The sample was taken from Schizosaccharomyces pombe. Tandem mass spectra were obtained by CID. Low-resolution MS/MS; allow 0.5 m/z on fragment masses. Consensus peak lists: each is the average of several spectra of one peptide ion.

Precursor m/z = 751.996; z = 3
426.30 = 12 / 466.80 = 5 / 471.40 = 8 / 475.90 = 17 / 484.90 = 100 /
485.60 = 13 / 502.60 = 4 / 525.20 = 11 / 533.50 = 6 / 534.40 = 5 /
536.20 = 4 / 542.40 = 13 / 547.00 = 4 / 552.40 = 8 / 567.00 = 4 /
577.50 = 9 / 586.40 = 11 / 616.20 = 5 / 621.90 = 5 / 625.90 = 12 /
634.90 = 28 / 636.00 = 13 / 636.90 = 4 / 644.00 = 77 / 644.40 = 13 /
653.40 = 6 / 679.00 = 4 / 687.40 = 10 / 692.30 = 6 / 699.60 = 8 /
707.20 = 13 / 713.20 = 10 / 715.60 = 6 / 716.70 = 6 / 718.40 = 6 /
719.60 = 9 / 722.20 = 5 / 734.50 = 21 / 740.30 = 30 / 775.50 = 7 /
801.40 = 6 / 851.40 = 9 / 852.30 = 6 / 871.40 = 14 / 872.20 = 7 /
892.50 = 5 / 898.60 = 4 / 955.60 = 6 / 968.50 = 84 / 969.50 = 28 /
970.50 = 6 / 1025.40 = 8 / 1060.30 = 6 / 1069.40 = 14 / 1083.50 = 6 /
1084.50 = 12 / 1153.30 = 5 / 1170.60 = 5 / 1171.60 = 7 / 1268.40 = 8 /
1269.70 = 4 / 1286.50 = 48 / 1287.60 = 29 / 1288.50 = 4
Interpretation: VDTHVTSTGGESDPPSSEHESV
Estimated confidence: 99%
Formula: C91H140N26O41
Bonds covered: 12 of 21
From protein: Malic acid transport protein (mae1, P50537)
Protein's organism: Schizosaccharomyces pombe
Stretches of unproven order: V1-V5, T8-G9, P15-S16, S17-E18, H19-E20, S21-V22
Annotation: y4 (471.40); y6 (687.40); y8 (871.40); y9 (968.50); y9^2+ (484.90); y10 (1083.50); y10^2+ (542.40); y11 (1170.60); y13^2+ (679.00); y16^2+ (801.40); b5 (552.40); b6 (653.40); b7 (740.30); b9 (898.60); b10 (955.60); b11 (1084.50); b12 (1171.60); b13 (1286.50); b13^2+ (644.00); b14^2+ (692.30); b20^2+ (1025.40); b12-H2O^2+ (577.50); b13-H2O^2+ (634.90); y14^2+ or b21-H2O^3+ (707.20); b21^3+ or y21-H2O^3+ (713.20); b21^2+ or y21-H2O^2+ (1069.40); y9 M+1 (969.50); b13 M+1 (1287.60)